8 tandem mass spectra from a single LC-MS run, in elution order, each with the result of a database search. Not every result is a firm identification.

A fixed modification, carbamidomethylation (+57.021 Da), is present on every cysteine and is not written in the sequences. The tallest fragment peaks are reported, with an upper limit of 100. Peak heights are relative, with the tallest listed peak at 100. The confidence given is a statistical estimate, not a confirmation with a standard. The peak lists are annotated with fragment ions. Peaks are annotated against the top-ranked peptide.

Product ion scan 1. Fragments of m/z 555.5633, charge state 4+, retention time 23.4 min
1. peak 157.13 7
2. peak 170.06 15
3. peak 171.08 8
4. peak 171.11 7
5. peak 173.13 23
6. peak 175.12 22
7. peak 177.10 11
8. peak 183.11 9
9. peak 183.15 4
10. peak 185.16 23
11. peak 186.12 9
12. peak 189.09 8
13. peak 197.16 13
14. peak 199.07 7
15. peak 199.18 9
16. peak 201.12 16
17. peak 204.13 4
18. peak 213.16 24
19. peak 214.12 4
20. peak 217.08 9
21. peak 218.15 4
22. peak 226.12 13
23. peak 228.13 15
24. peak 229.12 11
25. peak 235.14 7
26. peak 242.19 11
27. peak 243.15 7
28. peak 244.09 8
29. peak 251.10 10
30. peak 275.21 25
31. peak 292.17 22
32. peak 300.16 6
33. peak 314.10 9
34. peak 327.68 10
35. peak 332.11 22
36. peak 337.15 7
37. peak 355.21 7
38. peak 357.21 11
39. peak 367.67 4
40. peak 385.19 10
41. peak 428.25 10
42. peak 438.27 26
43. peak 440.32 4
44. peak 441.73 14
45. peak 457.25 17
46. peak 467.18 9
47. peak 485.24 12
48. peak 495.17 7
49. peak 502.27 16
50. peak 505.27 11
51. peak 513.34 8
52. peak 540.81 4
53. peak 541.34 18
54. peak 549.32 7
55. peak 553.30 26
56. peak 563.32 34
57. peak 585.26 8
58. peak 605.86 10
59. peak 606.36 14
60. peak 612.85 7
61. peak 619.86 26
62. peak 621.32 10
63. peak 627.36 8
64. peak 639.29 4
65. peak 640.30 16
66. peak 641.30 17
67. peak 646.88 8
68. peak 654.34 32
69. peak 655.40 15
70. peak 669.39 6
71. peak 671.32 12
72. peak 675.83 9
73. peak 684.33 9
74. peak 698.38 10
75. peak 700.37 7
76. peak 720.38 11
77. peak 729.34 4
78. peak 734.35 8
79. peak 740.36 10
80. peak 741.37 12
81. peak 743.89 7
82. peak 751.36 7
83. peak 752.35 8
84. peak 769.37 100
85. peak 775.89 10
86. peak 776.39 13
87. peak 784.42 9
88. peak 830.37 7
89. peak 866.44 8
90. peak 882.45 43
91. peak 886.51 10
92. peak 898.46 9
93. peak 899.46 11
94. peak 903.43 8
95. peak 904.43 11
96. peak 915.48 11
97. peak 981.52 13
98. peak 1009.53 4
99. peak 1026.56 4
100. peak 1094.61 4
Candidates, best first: unknown
Neutral mass: 2218.224 Da

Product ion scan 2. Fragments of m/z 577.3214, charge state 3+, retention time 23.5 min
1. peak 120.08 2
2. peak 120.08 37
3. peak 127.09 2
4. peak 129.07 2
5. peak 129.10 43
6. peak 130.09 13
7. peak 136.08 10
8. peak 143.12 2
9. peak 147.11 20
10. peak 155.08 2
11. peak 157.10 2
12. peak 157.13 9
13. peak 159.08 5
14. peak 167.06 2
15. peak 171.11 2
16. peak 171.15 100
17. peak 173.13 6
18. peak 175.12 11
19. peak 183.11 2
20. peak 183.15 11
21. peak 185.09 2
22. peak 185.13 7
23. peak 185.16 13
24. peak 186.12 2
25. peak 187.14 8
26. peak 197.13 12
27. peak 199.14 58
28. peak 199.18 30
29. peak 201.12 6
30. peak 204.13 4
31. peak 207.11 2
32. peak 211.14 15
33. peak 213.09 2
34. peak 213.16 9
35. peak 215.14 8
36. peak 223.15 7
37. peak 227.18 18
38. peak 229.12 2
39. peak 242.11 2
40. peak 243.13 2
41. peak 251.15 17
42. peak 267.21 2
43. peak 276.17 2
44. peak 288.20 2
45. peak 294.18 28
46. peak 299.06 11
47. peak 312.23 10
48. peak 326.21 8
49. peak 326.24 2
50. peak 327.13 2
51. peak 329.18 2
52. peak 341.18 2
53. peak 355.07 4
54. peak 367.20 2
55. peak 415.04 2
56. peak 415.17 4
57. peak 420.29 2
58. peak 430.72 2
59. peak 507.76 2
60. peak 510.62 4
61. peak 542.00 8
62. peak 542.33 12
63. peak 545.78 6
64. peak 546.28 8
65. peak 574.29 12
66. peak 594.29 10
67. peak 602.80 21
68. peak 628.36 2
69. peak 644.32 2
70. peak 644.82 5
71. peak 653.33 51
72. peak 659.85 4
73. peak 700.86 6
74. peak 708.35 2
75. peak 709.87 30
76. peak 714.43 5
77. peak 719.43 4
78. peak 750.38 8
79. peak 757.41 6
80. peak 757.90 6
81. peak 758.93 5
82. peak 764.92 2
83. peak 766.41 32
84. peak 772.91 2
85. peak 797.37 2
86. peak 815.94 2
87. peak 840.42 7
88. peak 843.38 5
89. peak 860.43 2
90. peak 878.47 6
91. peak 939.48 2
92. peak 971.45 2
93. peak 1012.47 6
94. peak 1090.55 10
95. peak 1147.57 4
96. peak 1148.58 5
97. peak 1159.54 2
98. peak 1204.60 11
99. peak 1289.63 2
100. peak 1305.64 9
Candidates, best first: unassigned
Neutral mass: 1728.942 Da

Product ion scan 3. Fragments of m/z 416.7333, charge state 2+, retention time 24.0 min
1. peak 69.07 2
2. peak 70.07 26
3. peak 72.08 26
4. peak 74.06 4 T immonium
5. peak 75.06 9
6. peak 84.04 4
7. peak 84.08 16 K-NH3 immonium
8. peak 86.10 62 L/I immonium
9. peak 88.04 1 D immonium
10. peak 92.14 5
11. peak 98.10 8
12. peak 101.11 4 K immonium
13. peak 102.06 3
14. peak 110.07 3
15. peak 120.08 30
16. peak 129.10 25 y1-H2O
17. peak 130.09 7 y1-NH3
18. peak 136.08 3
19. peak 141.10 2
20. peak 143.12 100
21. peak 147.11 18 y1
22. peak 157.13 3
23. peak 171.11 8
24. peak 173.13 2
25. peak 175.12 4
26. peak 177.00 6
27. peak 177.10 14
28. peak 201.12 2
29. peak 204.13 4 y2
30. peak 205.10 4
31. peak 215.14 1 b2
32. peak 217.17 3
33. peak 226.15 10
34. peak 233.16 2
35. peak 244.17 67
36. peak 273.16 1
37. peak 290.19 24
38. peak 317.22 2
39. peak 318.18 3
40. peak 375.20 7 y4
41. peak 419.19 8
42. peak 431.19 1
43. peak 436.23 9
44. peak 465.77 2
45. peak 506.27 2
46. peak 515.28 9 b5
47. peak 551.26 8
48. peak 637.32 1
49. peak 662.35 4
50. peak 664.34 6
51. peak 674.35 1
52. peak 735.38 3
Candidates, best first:
- LTKDGNGK (0.80)
- anything else (0.20)
Neutral mass: 831.452 Da

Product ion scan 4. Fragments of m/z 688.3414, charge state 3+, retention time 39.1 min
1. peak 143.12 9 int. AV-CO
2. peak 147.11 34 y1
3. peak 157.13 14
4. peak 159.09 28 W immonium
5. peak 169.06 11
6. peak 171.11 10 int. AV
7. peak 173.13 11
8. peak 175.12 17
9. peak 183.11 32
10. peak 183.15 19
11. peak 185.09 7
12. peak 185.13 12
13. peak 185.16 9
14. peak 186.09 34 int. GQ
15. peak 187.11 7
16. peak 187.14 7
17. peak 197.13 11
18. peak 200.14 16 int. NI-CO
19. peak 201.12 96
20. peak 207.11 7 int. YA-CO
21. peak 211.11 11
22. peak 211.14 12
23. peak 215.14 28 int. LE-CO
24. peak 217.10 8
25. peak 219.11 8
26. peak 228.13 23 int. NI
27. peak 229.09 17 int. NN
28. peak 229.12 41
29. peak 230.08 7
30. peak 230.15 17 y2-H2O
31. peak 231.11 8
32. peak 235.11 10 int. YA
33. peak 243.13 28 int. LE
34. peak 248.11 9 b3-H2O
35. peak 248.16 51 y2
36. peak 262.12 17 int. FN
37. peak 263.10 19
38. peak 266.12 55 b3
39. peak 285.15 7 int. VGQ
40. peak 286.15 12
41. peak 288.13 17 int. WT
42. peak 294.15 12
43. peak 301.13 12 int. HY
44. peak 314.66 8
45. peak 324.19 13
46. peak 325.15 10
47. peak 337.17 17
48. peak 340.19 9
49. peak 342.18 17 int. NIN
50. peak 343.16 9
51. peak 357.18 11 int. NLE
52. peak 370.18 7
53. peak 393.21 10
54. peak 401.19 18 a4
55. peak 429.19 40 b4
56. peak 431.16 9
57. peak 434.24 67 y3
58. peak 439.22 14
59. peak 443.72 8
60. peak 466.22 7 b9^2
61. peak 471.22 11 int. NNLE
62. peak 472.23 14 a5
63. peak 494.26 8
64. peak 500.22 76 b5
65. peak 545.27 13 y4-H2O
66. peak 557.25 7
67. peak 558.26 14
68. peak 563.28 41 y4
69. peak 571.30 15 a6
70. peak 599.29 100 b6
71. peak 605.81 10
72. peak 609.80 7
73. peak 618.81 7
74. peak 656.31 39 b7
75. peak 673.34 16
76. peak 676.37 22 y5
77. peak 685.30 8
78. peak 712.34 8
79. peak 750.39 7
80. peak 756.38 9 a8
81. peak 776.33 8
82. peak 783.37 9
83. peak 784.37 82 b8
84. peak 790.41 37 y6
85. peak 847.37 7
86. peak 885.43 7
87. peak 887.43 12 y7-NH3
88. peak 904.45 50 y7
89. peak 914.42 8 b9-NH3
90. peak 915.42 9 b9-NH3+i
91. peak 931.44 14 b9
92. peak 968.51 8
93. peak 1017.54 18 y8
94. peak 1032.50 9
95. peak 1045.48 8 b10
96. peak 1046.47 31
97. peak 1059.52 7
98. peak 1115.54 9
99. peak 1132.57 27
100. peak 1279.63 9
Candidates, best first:
- AGHYAVGQFNINNLEWTK at M+1 (0.90)
Elemental formula: C94H136N26O27; Intensity explained: 62%; Bonds covered: 15 of 17; Neutral mass: 2062.002 Da (M+1 peak)

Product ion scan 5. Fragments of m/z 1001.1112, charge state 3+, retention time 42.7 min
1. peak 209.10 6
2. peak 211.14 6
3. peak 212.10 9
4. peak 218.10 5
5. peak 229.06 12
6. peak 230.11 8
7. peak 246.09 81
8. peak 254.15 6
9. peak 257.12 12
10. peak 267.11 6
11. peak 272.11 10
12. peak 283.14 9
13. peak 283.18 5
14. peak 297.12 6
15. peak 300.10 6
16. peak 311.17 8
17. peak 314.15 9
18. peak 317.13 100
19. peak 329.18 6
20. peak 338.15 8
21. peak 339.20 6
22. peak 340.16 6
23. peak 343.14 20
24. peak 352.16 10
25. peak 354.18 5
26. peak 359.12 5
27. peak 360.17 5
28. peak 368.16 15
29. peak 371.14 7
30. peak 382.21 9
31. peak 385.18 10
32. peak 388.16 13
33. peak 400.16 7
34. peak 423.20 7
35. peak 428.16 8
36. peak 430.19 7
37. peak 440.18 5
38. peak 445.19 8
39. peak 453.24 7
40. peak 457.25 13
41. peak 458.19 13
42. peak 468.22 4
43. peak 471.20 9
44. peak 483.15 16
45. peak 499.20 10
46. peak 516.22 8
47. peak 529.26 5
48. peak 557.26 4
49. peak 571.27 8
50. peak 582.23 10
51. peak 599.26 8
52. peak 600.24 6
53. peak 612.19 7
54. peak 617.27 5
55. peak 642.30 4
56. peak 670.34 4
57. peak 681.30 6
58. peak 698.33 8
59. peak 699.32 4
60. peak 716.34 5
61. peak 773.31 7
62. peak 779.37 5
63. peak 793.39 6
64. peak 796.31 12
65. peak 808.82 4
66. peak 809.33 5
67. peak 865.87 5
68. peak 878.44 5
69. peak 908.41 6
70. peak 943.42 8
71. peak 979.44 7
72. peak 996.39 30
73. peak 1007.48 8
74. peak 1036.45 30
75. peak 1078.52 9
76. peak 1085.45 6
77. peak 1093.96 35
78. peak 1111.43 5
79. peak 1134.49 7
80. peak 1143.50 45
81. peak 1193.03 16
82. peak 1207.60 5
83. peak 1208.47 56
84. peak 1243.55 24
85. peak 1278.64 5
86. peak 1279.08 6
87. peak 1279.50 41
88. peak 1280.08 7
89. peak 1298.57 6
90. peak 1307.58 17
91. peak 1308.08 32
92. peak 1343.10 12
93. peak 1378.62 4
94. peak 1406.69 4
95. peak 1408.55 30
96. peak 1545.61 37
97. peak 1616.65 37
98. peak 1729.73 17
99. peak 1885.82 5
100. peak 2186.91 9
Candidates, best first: no reliable match
Neutral mass: 3000.312 Da

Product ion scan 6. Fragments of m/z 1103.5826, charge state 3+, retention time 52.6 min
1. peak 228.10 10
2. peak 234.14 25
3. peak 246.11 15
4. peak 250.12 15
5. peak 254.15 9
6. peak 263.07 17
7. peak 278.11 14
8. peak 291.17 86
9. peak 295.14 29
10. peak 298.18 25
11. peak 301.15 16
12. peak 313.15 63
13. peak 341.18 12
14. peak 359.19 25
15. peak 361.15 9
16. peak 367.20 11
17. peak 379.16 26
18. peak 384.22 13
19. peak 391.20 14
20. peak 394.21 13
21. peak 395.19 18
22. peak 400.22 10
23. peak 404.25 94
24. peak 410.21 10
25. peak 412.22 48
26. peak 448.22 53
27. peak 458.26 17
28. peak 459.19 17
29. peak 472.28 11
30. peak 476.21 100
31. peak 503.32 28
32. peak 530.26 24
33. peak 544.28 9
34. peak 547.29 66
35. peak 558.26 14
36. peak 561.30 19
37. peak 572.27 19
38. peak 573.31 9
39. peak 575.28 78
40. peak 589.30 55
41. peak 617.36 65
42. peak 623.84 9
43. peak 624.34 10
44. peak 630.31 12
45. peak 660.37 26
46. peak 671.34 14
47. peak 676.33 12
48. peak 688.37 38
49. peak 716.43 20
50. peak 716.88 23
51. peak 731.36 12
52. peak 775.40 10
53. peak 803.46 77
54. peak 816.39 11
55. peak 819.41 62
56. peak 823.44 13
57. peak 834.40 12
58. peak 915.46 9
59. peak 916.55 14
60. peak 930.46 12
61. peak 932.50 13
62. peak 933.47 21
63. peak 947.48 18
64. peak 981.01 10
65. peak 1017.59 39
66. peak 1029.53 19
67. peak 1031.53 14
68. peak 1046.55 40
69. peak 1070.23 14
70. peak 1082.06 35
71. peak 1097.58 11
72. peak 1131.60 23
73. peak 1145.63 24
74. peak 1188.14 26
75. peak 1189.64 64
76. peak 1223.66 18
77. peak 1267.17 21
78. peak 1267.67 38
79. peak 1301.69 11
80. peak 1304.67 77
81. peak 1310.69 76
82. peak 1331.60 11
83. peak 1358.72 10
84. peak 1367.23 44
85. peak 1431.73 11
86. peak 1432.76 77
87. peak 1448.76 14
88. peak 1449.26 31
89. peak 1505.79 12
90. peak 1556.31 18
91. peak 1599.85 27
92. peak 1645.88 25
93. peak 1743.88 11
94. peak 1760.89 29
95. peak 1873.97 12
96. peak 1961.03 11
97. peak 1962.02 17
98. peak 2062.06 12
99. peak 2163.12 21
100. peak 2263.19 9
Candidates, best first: not identified
Neutral mass: 3307.726 Da

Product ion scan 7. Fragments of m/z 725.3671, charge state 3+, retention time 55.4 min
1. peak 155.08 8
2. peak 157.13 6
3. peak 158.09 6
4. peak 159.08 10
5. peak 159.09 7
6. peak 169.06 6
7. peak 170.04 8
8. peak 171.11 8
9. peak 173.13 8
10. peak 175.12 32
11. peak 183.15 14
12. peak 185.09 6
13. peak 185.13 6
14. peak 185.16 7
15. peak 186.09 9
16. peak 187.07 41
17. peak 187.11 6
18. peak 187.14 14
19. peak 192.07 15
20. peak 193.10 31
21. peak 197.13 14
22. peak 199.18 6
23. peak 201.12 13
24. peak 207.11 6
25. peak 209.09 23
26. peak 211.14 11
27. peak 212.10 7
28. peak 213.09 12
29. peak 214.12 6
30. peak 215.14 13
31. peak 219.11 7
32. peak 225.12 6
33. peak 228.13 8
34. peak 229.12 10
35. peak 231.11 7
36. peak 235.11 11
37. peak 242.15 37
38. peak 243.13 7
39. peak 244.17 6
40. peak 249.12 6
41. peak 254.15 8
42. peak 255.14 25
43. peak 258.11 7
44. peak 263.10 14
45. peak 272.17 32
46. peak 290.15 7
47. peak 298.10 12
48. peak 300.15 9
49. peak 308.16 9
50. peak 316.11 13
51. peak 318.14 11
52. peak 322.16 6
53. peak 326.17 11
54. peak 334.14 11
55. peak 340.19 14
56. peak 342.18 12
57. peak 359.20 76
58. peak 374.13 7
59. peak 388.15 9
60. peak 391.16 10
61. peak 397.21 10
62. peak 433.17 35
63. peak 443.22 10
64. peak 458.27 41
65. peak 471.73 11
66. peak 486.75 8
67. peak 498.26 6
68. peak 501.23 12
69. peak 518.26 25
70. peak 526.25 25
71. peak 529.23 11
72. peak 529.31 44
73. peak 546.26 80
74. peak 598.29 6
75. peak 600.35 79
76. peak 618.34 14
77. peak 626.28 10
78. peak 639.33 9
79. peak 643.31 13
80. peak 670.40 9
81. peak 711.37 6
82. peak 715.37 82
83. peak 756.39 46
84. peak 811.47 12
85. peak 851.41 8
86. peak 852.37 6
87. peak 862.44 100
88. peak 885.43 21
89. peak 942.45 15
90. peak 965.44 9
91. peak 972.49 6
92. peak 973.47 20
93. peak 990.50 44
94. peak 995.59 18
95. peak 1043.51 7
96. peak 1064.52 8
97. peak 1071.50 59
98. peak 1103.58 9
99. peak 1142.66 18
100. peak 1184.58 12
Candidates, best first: unidentified
Neutral mass: 2173.079 Da

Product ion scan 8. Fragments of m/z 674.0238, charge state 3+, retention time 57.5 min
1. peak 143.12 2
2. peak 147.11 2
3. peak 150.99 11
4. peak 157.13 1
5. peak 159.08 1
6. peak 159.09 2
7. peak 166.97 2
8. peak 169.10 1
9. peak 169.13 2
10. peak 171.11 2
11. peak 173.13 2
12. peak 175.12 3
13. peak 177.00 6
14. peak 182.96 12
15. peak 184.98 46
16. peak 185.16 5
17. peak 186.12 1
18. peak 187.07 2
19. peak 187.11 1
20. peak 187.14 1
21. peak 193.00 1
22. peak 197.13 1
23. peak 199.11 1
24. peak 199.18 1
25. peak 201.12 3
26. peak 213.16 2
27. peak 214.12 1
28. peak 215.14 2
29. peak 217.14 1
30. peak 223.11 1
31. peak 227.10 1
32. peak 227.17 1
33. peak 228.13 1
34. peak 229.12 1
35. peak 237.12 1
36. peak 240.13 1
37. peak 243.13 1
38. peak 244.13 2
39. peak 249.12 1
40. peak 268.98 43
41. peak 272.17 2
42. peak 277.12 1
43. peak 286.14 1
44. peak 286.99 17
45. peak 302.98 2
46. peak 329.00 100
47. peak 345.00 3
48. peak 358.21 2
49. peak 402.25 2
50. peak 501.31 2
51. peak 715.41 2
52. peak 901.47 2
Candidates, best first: none found
Neutral mass: 2019.050 Da

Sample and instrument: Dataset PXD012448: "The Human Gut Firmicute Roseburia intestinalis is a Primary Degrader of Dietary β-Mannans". Species sampled: Roseburia intestinalis L1-82. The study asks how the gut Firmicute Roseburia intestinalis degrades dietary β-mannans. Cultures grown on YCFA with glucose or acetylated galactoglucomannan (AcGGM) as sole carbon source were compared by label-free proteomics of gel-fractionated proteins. Recorded for this sample: strain: L1-82; genome: PRJNA30005; medium: YCFA with 0.5% glucose; time: mid-exponential phase. The proteins had been digested by trypsin. Instrument = Q Exactive; fragmentation = HCD.